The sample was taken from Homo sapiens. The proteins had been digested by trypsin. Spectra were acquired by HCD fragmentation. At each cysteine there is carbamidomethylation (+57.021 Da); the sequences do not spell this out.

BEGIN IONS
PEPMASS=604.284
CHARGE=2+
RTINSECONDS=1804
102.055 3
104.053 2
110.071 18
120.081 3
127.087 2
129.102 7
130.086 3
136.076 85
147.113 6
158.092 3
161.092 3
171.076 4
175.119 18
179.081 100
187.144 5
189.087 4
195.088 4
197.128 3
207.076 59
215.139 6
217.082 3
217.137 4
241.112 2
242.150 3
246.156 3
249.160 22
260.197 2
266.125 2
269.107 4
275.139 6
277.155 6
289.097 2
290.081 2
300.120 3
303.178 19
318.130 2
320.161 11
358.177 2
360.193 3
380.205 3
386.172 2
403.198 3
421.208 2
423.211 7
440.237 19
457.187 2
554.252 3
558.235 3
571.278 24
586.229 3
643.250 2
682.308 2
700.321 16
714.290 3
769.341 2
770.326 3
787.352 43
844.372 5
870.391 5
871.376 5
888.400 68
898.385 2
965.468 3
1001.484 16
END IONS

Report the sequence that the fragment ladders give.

Precursor (2+) at m/z 604.284: neutral mass 1206.553 Da.

y-ion series, C-terminus onward, starting at 19.018 (water plus a proton):
y1 175.119: +156.101 = R
y2 246.156: +71.037 = A
y3 303.178: +57.022 = G
y4 440.237: +137.059 = H
y5 571.278: +131.041 = M
y6 700.321: +129.043 = E
y7 787.352: +87.031 = S
y8 888.400: +101.048 = T
y9 1001.484: +113.084 = L/I
Gap from the last y ion to MH+: 206.08 = Y with the terminal +43.01

Here is the b series, read from the N-terminus and starting from a proton (1.007):
b1 207.076: +206.069 = Y with the terminal +43.01
b2 320.161: +113.085 = L/I
b3 421.208: +101.047 = T

The matched sequence, (carb)-YLTSEMHGAR, has a theoretical mass of 1206.545 Da. The mass differences alone cannot distinguish L from I.

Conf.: 99%
Peak identities: 102.055 is imm. E | 104.053 is imm. M | 110.071 is imm. H | 136.076 is imm. Y | 158.092 is y1-NH3 | 161.092 is TS-CO internal | 171.076 is TS-H2O internal | 175.119 is y1 | 179.081 is a1 | 187.144 is LT-CO internal | 189.087 is TS internal | 195.088 is HG internal | 197.128 is LT-H2O internal | 207.076 is b1 | 215.139 is LT internal | 217.082 is SE internal | 241.112 is MH-CO internal | 246.156 is y2 | 266.125 is HGA internal | 269.107 is MH internal | 300.120 is TSE-H2O internal | 303.178 is y3 | 318.130 is TSE internal | 320.161 is b2 | 403.198 is b3-H2O | 421.208 is b3 | 423.211 is y4-NH3 | 440.237 is y4 | 554.252 is y5-NH3 | 571.278 is y5 | 682.308 is y6-H2O | 700.321 is y6 | 769.341 is y7-H2O | 770.326 is y7-NH3 | 787.352 is y7 | 870.391 is y8-H2O | 871.376 is y8-NH3 | 888.400 is y8 | 1001.484 is y9